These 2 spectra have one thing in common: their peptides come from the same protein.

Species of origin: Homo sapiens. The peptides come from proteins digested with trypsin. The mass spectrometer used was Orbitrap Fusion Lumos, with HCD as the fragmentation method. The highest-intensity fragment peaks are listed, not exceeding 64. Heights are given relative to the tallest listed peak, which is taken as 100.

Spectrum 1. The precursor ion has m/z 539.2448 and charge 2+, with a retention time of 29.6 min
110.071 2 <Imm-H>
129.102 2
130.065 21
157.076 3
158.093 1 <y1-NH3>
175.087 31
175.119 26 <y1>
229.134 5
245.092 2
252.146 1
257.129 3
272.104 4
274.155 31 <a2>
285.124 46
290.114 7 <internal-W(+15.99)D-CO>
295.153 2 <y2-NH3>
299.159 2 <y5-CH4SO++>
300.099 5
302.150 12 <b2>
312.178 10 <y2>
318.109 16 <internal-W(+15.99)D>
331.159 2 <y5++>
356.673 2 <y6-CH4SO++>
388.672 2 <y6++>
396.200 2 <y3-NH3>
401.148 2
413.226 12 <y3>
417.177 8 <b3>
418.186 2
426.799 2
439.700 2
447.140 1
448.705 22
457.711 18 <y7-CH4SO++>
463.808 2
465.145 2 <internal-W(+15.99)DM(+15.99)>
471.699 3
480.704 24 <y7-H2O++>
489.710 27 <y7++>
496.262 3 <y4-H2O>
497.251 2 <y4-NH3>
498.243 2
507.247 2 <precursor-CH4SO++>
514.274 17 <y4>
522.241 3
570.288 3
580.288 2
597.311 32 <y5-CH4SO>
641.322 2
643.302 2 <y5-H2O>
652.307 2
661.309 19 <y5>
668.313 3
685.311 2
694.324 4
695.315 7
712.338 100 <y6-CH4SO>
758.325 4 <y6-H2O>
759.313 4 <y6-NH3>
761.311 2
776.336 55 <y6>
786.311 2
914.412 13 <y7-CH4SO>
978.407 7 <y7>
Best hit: VW(+15.99)DM(+15.99)TTHR
P(correct): 90%

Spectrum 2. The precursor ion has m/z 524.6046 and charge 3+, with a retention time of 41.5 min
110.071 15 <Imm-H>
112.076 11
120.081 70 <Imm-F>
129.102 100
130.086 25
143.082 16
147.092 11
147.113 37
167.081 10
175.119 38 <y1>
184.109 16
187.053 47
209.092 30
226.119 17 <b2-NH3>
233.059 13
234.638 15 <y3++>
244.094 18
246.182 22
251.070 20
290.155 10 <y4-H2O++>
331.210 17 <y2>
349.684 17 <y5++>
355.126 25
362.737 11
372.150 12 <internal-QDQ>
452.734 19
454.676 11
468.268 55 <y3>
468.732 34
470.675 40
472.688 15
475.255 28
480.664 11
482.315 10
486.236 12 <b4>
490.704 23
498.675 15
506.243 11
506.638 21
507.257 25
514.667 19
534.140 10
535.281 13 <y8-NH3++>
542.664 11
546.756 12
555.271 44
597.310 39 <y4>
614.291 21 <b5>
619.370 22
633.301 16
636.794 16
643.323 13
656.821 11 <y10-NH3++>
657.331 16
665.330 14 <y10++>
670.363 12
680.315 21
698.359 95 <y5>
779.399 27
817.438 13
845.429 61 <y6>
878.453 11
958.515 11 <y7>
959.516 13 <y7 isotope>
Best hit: NKQDQLFTEHK(+27.99)R
P(correct): 90%

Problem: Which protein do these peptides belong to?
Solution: GATOR2 complex protein WDR24 (WDR24, Q96S15).

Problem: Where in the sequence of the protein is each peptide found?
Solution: NKQDQLFTEHKR (110-121), VWDMTTHR (234-241).

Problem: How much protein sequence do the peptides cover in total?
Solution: Coverage: 20 of 790 residues, 3%.